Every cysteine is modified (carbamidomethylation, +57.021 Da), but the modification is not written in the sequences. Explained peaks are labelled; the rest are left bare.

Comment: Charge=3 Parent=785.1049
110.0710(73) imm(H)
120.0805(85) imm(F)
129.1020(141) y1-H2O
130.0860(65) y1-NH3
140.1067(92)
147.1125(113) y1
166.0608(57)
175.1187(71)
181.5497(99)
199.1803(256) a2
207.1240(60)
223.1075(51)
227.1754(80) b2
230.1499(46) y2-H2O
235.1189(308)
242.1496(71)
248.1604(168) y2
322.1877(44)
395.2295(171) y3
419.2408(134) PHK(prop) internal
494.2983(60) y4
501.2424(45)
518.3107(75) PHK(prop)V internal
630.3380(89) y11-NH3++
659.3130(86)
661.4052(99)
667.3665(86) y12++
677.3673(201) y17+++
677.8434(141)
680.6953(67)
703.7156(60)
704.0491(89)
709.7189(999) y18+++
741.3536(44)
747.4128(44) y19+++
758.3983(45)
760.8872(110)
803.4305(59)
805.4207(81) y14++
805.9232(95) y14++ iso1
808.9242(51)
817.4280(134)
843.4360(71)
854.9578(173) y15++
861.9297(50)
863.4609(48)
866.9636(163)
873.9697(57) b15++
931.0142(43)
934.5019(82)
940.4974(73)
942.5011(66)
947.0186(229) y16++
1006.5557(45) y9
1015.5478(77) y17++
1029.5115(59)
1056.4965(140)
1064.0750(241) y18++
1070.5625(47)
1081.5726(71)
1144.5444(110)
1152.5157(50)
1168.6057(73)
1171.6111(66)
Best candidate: LLPHK(prop)VFEGNRPTNSIVFTK
Conf.: high, 90%
Modifications: propionylation on K5; Elemental formula: C109H173N29O29; Calculated mass: 2352.2954 Da; Precursor mass error: -1.1 ppm; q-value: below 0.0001; From protein: Glucose-6-phosphate isomerase (GPI, P06744); Protein positions: 462-481; Protein's organism: Homo sapiens

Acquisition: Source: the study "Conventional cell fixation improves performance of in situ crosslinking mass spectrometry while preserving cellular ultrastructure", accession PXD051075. Organisms in this study: Escherichia coli and Homo sapiens. Live, formaldehyde-fixed or fixed+permeabilized A549 cells labeled with 1 mM NHS ester for 30 min, Tris-quenched, formaldehyde reversed by boiling, SP3 cleanup, trypsin digest, C18 ZipTip; nanoLC C18 50 cm, Orbitrap Eclipse DDA stepped HCD. Recorded for this sample: strain: A549; material: cells; treatment: 4% formaldehyde fixation; dose: 1 mM labeling reagent; time: 30 min labeling; medium: Ham's F-12K with 10% FBS. Enzyme: trypsin. Measured on Orbitrap Eclipse (HCD).